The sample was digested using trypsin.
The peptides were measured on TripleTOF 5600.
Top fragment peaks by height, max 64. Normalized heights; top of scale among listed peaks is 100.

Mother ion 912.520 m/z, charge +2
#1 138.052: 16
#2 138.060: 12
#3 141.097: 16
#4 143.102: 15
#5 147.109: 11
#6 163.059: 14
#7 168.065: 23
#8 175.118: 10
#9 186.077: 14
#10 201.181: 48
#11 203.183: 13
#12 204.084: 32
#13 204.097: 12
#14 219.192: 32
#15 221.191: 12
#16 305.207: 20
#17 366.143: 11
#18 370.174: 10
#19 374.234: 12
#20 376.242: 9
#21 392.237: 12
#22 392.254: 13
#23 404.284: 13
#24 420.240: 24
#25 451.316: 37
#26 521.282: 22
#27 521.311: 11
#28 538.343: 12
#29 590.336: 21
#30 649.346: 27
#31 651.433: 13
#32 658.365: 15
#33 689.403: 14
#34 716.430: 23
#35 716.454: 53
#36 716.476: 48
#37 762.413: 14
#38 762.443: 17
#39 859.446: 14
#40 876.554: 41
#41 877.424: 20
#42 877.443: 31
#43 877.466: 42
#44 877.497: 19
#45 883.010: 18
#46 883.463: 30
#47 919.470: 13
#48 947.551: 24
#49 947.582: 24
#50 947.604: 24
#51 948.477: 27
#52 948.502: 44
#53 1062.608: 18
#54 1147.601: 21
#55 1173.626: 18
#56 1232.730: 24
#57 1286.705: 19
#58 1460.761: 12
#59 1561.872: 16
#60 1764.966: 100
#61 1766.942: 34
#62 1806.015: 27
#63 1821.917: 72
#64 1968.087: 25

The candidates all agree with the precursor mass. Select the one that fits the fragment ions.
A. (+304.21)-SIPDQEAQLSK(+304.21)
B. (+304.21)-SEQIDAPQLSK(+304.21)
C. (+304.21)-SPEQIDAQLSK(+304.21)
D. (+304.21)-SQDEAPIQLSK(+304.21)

Option: B; peptide: (+304.21)-SEQIDAPQLSK(+304.21).

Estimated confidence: very high
Peak assignments: b6 = 948.502, b5 = 877.466, y5 = 876.554, y1 = 451.316, b3 = 649.346, y6 = 947.582, b2 = 521.282, b9 = 1286.705, y7 = 1062.608, b8 = 1173.626, b4 = 762.443, b5-H2O = 859.446, y3 = 651.433, y2 = 538.343